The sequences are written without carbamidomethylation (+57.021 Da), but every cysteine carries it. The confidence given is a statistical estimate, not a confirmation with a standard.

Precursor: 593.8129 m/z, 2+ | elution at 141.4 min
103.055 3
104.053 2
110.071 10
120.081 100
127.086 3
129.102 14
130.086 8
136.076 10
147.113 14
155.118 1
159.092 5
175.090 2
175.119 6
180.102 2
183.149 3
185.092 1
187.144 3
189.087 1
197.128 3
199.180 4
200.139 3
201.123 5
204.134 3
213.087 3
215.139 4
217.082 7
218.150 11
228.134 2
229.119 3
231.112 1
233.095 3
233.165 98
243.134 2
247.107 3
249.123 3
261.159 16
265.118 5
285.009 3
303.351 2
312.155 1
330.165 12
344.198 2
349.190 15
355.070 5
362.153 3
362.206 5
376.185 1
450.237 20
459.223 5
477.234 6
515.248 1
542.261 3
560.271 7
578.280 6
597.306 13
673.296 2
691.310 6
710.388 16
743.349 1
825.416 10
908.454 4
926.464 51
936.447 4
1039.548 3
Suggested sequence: FITDLFTMAK
Estimated confidence: 99%
Could also be: none in contention
Modified residues: none | Formula: C56H87N11O15S | Calculated monoisotopic mass: 1185.6104 Da | Mass error: +0.7 ppm | Share of listed intensity explained: 81% | Bonds covered: 9 of 9 | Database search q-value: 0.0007 | Residues whose order the peaks leave open: none
Fragment ions: 104.053 = Imm-M, 120.081 = Imm-F, 129.102 = y1-H2O, 130.086 = y1-NH3, 147.113 = y1, 187.144 = internal-IT-CO, 189.087 = internal-TD-CO, 197.128 = internal-IT-H2O, 200.139 = y2-H2O, 201.123 = y2-NH3, 215.139 = internal-IT, 217.082 = internal-TD, 218.150 = y2, 229.119 = internal-DL, 231.112 = internal-FT-H2O, 233.095 = internal-TM, 233.165 = a2, 249.123 = internal-FT, 261.159 = b2, 312.155 = internal-ITD-H2O, 330.165 = internal-ITD, 344.198 = b3-H2O, 349.190 = y3, 362.206 = b3, 376.185 = internal-DLF, 450.237 = y4, 459.223 = b4-H2O, 477.234 = b4, 597.306 = y5, 710.388 = y6, 825.416 = y7, 908.454 = y8-H2O, 926.464 = y8, 1039.548 = y9

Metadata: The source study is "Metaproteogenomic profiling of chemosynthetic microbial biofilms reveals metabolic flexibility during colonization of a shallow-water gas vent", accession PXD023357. Conditions of this sample: organism: microbial mat metagenome (Epsilon- and Gammaproteobacteria); material: filamentous microbial biofilm; setting: shallow-water marine gas vent, about 3 m depth; extract: total protein, Laemmli buffer and urea, in-gel trypsin digest; method: label-free nanoLC-MS/MS, C18, Q Exactive HF, data-dependent acquisition. Digestion of the proteins employed trypsin.